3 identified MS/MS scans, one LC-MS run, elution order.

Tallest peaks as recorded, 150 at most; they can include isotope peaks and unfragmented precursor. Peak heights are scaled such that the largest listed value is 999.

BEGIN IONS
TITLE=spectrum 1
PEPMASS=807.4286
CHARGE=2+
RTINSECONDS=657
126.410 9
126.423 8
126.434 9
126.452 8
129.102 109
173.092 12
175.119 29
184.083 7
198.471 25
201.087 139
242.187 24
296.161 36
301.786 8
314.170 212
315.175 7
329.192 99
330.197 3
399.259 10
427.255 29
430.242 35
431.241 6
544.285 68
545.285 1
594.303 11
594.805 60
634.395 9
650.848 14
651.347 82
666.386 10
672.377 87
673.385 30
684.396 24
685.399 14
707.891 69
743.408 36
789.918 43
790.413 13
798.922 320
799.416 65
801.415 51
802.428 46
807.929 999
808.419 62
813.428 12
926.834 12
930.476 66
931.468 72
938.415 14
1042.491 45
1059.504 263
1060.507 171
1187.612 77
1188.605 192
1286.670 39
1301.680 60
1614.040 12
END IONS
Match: EALLKEEEKNTPGR
Confidence: 99%
PTMs: none
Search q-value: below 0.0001
Source protein: DUF1014 domain protein (SMACR_00884, A0A8S8ZRQ0)
Taxon: Sordaria macrospora
Peak annotations:
| m/z | ion |
|---|---|
| 798.92 | p-NH3^2 |
| 1059.50 | y9 |
| 314.17 | b3 |
| 1060.51 | y9 13C |
| 201.09 | b2 |
| 329.19 | y3 |
| 672.38 | y6 |
| 1187.61 | y10 |
| 544.29 | y5 |
| 930.48 | y8 |
| 801.42 | y7 |
| 1042.49 | y9-NH3 |
| 296.16 | b3-H2O |
| 430.24 | y4 |
| 673.39 | y6 13C |
| 427.26 | b4 |
| 175.12 | y1 |
| 684.40 | b6 |
| 242.19 | int. LK |
| 650.85 | y11^2 |
| 685.40 | b6 13C |
| 173.09 | a2 |
| 813.43 | b7 |
| 594.30 | y10^2 |
| 666.39 | b6-H2O |
| 399.26 | a4 |
| 315.18 | b3 13C |
| 431.24 | y4 13C |
| 330.20 | y3 13C |
| 545.29 | y5 13C |

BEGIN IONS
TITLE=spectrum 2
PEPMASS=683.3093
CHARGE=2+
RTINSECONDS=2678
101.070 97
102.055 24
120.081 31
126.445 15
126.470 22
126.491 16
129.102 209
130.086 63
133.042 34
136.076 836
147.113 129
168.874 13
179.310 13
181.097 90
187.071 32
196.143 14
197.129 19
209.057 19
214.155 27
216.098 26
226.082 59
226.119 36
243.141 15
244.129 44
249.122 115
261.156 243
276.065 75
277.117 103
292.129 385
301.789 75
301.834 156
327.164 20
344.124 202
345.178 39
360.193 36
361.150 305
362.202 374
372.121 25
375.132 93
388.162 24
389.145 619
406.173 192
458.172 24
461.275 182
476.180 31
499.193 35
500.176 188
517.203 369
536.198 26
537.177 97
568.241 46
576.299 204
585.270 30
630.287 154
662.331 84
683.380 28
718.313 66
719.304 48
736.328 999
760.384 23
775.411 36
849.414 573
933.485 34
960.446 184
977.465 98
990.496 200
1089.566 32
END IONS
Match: [-17.0265]-QNYQIC[+57.0215]DVTNK
Confidence: 99%
PTMs: cyclisation to pyroglutamate on the N-terminus and carbamidomethylation on C6
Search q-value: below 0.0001
Source protein: Uncharacterized protein (SMACR_05816, A0A8S8ZGC0)
Taxon: Sordaria macrospora
Peak annotations:
| m/z | ion |
|---|---|
| 736.33 | y6 |
| 136.08 | imm(Y) |
| 389.15 | b3 |
| 849.41 | y7 |
| 292.13 | int. YQ |
| 362.20 | y3 |
| 517.20 | b4 |
| 361.15 | a3 |
| 261.16 | y2 |
| 129.10 | y1-H2O |
| 576.30 | y5 |
| 406.17 | int. NYQ |
| 500.18 | b4-NH3 |
| 960.45 | y8-NH3 |
| 461.28 | y4 |
| 630.29 | b5 |
| 147.11 | y1 |
| 977.47 | y8 |
| 101.07 | imm(Q) |
| 375.13 | int. C[+57.0215]DV |
| 276.07 | int. C[+57.0215]D |
| 718.31 | y6-H2O |
| 130.09 | y1-NH3 |
| 226.08 | b2 |
| 719.30 | y6-NH3 |
| 244.13 | y2-NH3 |
| 345.18 | y3-NH3 |
| 499.19 | b4-H2O |
| 133.04 | imm(C(cam)) |
| 476.18 | int. C[+57.0215]DVT |
| 216.10 | int. TN |
| 372.12 | b3-NH3 |
| 209.06 | b2-NH3 |

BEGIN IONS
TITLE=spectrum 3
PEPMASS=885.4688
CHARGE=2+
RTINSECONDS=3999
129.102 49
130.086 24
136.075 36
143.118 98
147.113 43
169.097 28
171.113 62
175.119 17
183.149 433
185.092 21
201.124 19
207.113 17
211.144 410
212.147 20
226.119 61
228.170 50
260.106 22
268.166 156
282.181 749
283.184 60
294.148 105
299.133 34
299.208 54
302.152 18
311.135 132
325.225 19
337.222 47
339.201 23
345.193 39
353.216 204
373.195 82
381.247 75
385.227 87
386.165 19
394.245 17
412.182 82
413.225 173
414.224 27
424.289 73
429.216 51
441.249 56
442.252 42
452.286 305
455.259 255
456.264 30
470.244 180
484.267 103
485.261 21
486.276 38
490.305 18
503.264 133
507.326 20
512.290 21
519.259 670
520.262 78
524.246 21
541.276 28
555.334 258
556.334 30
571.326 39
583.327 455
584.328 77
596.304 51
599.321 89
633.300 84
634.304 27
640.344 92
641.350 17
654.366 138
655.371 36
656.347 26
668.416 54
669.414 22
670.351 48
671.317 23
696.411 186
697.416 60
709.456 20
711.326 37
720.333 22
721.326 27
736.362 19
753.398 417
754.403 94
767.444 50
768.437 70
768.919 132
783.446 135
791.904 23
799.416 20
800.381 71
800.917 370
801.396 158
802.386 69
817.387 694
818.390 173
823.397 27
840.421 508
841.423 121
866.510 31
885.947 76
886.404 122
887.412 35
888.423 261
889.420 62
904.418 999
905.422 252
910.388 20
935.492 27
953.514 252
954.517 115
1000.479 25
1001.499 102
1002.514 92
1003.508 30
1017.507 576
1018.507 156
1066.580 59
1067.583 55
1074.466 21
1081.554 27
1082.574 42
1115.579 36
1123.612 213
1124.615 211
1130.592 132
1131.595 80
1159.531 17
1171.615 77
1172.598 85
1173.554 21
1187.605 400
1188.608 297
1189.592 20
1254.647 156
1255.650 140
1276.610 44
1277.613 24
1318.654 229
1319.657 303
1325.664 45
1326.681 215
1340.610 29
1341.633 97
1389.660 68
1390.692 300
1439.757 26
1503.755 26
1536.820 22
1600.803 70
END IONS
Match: AVPLAMGLISPSNPQM[+15.9949]K
Confidence: 99%
PTMs: oxidation on M16
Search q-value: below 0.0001
Source protein: 26S proteasome regulatory subunit RPN1 (SMACR_04798, A0A8S9A7L0)
Taxon: Sordaria macrospora
Peak annotations:
| m/z | ion |
|---|---|
| 904.42 | y8 |
| 282.18 | int. PLA |
| 817.39 | y7 |
| 519.26 | y4 |
| 1017.51 | y9 |
| 840.42 | y8-CH4SO |
| 583.33 | b6 |
| 1187.61 | y11 |
| 452.29 | b5 |
| 1319.66 | y12 13C |
| 1188.61 | y11 13C |
| 555.33 | a6 |
| 455.26 | y4-CH4SO |
| 905.42 | y8 13C |
| 1318.65 | y12 |
| 1123.61 | y11-CH4SO |
| 1124.62 | y11-CH4SO 13C |
| 470.24 | int. PLAMG |
| 818.39 | y7 13C |
| 413.23 | int. PLAM |
| 268.17 | b3 |
| 1254.65 | y12-CH4SO |
| 1018.51 | y9 13C |
| 1255.65 | y12-CH4SO 13C |
| 1130.59 | y10 |
| 841.42 | y8-CH4SO 13C |
| 294.15 | y2 |
| 143.12 | a2 |
| 640.34 | b7 |
| 633.30 | y5 |
| 1131.60 | y10 13C |
| 520.26 | y4 13C |
| 584.33 | b6 13C |
| 381.25 | b4 |
| 424.29 | a5 |
| 171.11 | b2 |
| 283.18 | int. PLA 13C |
| 129.10 | y1-H2O |
| 147.11 | y1 |
| 299.13 | int. PSN |
| 866.51 | b9 |
| 456.26 | y4-CH4SO 13C |
| 556.33 | a6 13C |
| 414.22 | int. PLAM 13C |
| 634.30 | y5 13C |
| 1000.48 | y9-NH3 |
| 130.09 | y1-NH3 |
| 791.90 | y15-NH3^2 |
| 260.11 | int. AMG |
| 720.33 | y6 |
| 524.25 | int. PSNPQ |
| 386.17 | int. SPSN |
| 302.15 | int. MGL |
| 641.35 | b7 13C |

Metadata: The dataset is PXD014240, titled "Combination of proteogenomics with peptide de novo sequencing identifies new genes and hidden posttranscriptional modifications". Organism: Sordaria macrospora. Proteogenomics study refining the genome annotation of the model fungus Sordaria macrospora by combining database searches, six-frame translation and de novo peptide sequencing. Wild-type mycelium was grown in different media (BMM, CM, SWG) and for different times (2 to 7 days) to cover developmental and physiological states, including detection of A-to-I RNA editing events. Sample details: strain: R19027 (wild type); genotype: wild type; genome: PRJNA391581; material: mycelium; time: 7 days; medium: BMM liquid medium; method: trypsin digestion, pH 8. Digested with trypsin.